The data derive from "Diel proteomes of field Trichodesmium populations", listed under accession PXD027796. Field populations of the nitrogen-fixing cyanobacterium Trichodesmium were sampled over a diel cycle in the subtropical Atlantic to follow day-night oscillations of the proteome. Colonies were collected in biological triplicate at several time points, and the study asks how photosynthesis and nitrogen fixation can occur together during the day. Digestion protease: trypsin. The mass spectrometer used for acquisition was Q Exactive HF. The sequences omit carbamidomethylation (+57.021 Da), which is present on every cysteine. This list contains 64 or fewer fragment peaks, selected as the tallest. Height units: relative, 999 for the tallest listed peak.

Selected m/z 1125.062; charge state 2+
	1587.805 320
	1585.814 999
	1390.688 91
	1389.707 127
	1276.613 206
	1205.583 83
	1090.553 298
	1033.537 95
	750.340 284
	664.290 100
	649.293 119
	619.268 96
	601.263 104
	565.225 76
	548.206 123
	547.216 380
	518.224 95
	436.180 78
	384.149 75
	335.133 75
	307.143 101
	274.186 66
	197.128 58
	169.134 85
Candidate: ETGNYVPVIADGGLITGGDICK
Match probability: 90%
Mods: only the fixed ones; Elemental formula: C97H157N25O34S; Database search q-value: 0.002; Termini: one end was not made by the enzyme; Residues whose order the peaks leave open: E1-Y5, P7-V8, G13-I15, G17-I20, C21-K22
Identified fragments:
169.134,int. VP-CO
197.128,int. VP
307.143,y2
335.133,int. GNY
384.149,b4-H2O
436.180,int. TGNY
518.224,y4-NH3
547.216,b5-H2O
548.206,b5-NH3
565.225,b5
649.293,y6
664.290,b6
750.340,y7
1033.537,y10
1090.553,y11
1205.583,y12
1276.613,y13
1389.707,y14
1585.814,y16